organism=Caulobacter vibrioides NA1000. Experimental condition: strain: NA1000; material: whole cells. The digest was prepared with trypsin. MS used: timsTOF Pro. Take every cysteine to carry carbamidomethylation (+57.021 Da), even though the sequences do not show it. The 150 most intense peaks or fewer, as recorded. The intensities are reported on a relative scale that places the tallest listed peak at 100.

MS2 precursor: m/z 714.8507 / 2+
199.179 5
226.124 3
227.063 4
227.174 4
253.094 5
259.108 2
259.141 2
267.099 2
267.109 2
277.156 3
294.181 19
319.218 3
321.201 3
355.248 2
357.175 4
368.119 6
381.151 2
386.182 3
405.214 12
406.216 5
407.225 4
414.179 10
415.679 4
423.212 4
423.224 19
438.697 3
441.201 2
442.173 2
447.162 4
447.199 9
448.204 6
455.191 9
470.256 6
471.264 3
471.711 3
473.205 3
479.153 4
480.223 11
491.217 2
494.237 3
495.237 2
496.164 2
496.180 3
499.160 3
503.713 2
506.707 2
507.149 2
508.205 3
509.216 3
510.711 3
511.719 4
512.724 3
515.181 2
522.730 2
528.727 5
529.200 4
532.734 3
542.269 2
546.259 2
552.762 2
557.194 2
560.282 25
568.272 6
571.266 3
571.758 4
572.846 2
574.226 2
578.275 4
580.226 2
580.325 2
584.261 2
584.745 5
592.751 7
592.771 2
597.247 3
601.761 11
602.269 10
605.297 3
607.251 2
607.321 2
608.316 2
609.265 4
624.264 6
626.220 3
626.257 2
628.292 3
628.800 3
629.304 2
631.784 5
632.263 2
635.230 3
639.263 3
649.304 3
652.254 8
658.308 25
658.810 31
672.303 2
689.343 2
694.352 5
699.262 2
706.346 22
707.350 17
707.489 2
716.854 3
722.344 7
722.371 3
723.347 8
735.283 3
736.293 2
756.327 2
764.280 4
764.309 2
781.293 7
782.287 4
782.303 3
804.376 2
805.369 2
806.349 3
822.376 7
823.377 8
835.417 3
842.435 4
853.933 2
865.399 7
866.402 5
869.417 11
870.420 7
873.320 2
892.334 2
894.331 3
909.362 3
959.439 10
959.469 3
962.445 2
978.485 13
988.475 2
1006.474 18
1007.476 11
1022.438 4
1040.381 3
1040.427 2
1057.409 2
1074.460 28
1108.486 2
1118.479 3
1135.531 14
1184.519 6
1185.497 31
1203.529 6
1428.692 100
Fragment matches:
m/z 294.181: y_2 +FK
m/z 423.224: y_3 +E
m/z 560.282: y_4 +H
m/z 822.376: y_6 +DF
m/z 959.439: y_7 +H
m/z 480.223: y_7 2+
m/z 1074.460: y_8 +D
m/z 601.761: y_9 2+ +Q
m/z 658.308: y_10 2+ +L
m/z 227.174: b_2 +IL
m/z 470.256: b_4 +QD
m/z 607.321: b_5 +H
m/z 722.344: b_6 +D
m/z 869.417: b_7 +F
m/z 1006.474: b_8 +H
m/z 1135.531: b_9 +E
m/z 277.156: y_2-NH3
m/z 405.214: y_3-H2O
m/z 542.269: y_4-H2O
m/z 689.343: y_5-H2O
m/z 804.376: y_6-H2O
m/z 471.711: y_7-NH3 2+
m/z 528.727: y_8-H2O 2+
m/z 1184.519: y_9-H2O
m/z 1185.497: y_9-NH3
m/z 592.751: y_9-H2O 2+
m/z 649.304: y_10-H2O 2+
m/z 988.475: b_8-H2O
m/z 1118.479: b_9-NH3
m/z 199.179: a_2
m/z 694.352: a_6
m/z 978.485: a_8
m/z 706.346: precursor-NH3 2+
m/z 1428.692: precursor
m/z 253.094: int. DH
m/z 267.109: int. HE
m/z 357.175: int. LQD
m/z 368.119: int. DHD
m/z 381.151: int. QDH
m/z 414.179: int. FHE
m/z 494.237: int. LQDH
m/z 496.180: int. QDHD
m/z 529.200: int. DFHE
m/z 406.216: y_3-H2O 13C
m/z 471.264: b_4 13C
m/z 658.810: y_10 2+ 13C
m/z 870.420: b_7 13C
m/z 1007.476: b_8 13C
Hits:
- ILQDHDFHEFK | secure
Mods: none | Molecular formula: C66H93N17O19 | Precursor error: +2.4 ppm | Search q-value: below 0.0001 | From protein: 4-hydroxy-3-methylbut-2-en-1-yl diphosphate synthase (flavodoxin) (ispG, Q9A9W0) | Protein positions: 174-184 | Observed mass: 1427.687 Da